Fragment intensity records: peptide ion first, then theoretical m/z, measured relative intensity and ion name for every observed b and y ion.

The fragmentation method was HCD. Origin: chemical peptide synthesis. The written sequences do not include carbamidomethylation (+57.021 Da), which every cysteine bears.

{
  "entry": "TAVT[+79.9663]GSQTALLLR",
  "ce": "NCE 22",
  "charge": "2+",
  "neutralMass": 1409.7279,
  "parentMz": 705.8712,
  "MZ": [173.092,175.119,272.160,288.203,401.287,453.174,510.196,514.371,570.295,585.408,597.228,619.829,655.347,686.456,725.287,814.515,826.334,897.371,901.547,958.568,1010.455,1123.539,1139.582,1236.624,1238.650],
  "y": [42,38,42,40,57,15,13,48,8,28,18,100,20,52,14,65,8,13,41,81,20,15,60,14,9],
  "assignment": ["b2","y1","b3","y2","y3","b4","b5","y4","y10^2","y5","b6","y11^2","y12^2","y6","b7","y7","b8","b9","y8","y9","b10","b11","y10","b12","y11"]
}

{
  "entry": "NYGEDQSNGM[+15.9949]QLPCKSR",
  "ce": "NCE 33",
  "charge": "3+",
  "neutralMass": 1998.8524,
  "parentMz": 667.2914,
  "MZ": [175.119,262.151,278.114,324.168,335.135,380.710,390.246,518.257,546.768,550.277,603.790,647.329,711.335,760.413,768.848,833.370,861.880,888.472,943.412,1035.507,1092.529,1206.572,1293.604],
  "y": [5,11,20,9,6,2,5,1,5,5,7,100,9,12,15,7,39,11,2,2,6,3,3],
  "assignment": ["y1","y2","b2","y5^2","b3","y6^2","y3","y8^2","y9^2","y4","y10^2","y5","y12^2","y6","y13^2","y14^2","y15^2","y7","y16^2","y8","y9","y10","y11"]
}

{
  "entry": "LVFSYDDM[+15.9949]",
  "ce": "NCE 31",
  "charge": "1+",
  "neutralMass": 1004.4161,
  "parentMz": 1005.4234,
  "MZ": [166.053,213.160,281.080,360.228,396.107,447.260,559.170,646.202,793.271],
  "y": [68,94,100,29,69,20,63,25,22],
  "assignment": ["y1","b2","y2","b3","y3","b4","y4","y5","y6"]
}

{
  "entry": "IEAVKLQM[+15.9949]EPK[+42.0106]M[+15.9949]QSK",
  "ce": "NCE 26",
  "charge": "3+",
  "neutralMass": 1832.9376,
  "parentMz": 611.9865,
  "MZ": [147.113,234.145,243.134,314.171,362.203,388.702,413.239,465.260,509.239,526.741,529.781,541.334,647.312,679.344,711.360,760.894,776.397,782.477,796.413,860.934,905.440,1052.475,1058.555,1180.534,1293.618],
  "y": [1,2,43,8,3,9,1,1,4,3,2,2,3,6,16,13,22,1,100,44,3,3,1,3,3],
  "assignment": ["y1","y2","b2","b3","y3","y6^2","b4","b8^2","y4","y8^2","b9^2","b5","y10^2","y5","y11^2","y12^2","y6","b7","y13^2","y14^2","y7","y8","b9","y9","y10"]
}

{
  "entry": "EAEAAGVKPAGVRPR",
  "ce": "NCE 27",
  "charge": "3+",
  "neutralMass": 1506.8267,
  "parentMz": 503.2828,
  "MZ": [201.087,330.130,376.730,401.167,440.777,472.204,490.312,518.822,554.341,589.859,654.381,689.899,752.453],
  "y": [16,11,11,5,16,5,11,100,76,59,49,5,5],
  "assignment": ["b2","b3","y7^2","b4","y8^2","b5","y9^2","y10^2","y11^2","y12^2","y13^2","y14^2","y7"]
}

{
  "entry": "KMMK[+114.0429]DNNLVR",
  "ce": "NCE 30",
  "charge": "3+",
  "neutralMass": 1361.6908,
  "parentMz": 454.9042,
  "MZ": [175.119,194.139,260.143,274.187,317.164,374.678,387.271,391.183,431.699,486.765,488.721,501.314,552.285,615.357,617.805,633.321,730.384,748.348,862.391,972.522,976.434],
  "y": [49,4,10,100,2,3,89,23,3,7,3,62,10,27,3,8,34,16,8,6,4],
  "assignment": ["y1","y3^2","b2","y2","b4^2","b5^2","y3","b3","b6^2","y7^2","b7^2","y4","y8^2","y5","y9^2","b4","y6","b5","b6","y7","b7"]
}

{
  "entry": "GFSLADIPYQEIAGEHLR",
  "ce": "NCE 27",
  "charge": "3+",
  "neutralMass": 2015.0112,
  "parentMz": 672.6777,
  "MZ": [175.119,205.097,288.203,292.129,341.685,405.213,425.262,476.250,526.778,554.305,591.277,608.309,611.326,656.836,682.363,704.361,713.378,770.891,795.447,806.410,862.952,906.468,924.490,1052.548,1215.612,1312.664],
  "y": [3,18,2,20,1,2,4,3,2,1,2,3,12,100,14,2,18,15,6,30,6,9,7,4,2,14],
  "assignment": ["y1","b2","y2","b3","y6^2","b4","y3","b5","y9^2","y4","b6","y10^2","y5","y11^2","y6","b7","y12^2","y13^2","y7","y14^2","y15^2","y16^2","y8","y9","y10","y11"]
}

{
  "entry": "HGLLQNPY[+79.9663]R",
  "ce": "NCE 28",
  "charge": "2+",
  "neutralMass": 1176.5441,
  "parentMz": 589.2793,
  "MZ": [175.119,195.088,308.172,418.149,421.256,435.697,492.239,515.201,520.750,549.314,629.244,663.357,757.303,870.387,983.471,1003.440,1040.492],
  "y": [16,63,38,1,24,1,1,36,2,36,38,19,18,57,55,7,100],
  "assignment": ["y1","b2","b3","y2","b4","y6^2","y7^2","y3","y8^2","b5","y4","b6","y5","y6","y7","b8","y8"]
}

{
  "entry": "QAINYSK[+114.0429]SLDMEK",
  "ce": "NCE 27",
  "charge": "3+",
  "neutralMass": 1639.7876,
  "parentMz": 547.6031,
  "MZ": [147.113,200.103,276.155,313.187,318.157,361.673,407.196,427.230,460.235,482.742,522.223,526.258,590.293,607.790,635.307,664.811,677.325,721.353,722.339,747.848,756.872,964.477,1051.509,1214.572,1328.615],
  "y": [15,7,10,5,2,2,19,4,2,24,43,27,5,30,30,28,4,13,100,1,4,15,13,4,2],
  "assignment": ["y1","b2","y2","b3","y5^2","y6^2","y3","b4","b7^2","y7^2","y4","y8^2","b5","y9^2","y5","y10^2","b6","y11^2","y6","b12^2","y12^2","y7","y8","y9","y10"]
}